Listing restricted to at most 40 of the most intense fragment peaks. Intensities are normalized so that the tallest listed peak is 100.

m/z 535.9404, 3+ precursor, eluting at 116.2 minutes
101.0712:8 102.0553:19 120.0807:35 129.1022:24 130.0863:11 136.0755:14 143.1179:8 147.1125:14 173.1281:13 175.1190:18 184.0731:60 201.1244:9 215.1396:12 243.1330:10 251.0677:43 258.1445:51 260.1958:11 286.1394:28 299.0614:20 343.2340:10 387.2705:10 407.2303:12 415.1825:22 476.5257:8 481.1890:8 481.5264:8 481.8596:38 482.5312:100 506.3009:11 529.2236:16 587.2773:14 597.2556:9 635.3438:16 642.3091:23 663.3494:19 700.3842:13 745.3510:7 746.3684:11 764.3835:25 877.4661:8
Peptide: [Carbamidomethyl]-DLENLSIEEVM[Oxidation]LK (70%)
Measured neutral mass: 1604.799 Da
Explained peaks:
m/z 102.0553: E immonium
m/z 129.1022: y1-H2O
m/z 130.0863: y1-NH3
m/z 147.1125: y1
m/z 258.1445: a2
m/z 260.1958: y2
m/z 286.1394: b2
m/z 343.2340: y3-CH4SO
m/z 407.2303: y3
m/z 415.1825: b3
m/z 506.3009: y4
m/z 529.2236: b4
m/z 635.3438: y5
m/z 642.3091: b5
m/z 700.3842: y6-CH4SO
m/z 746.3684: y6-H2O
m/z 764.3835: y6
m/z 877.4661: y7

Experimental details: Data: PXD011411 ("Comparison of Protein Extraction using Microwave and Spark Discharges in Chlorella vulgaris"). Sample species: Chlorella vulgaris. Pellets bead-homogenised in TRIS/NaCl/TCEP buffer with CHAPS rinse; acetone precipitation, TCEP reduction, iodoacetamide alkylation, trypsin digestion, C18 stage-tip desalting; nano-LC reversed-phase C18 245 min gradient on Q Exactive, DDA Top10 HCD, label-free. The sample: material: whole cells; treatment: spark discharge; extract: pellet; time: directly processed. The protein sample was treated with trypsin for digestion. Mass spectrometer Q Exactive, fragmentation HCD.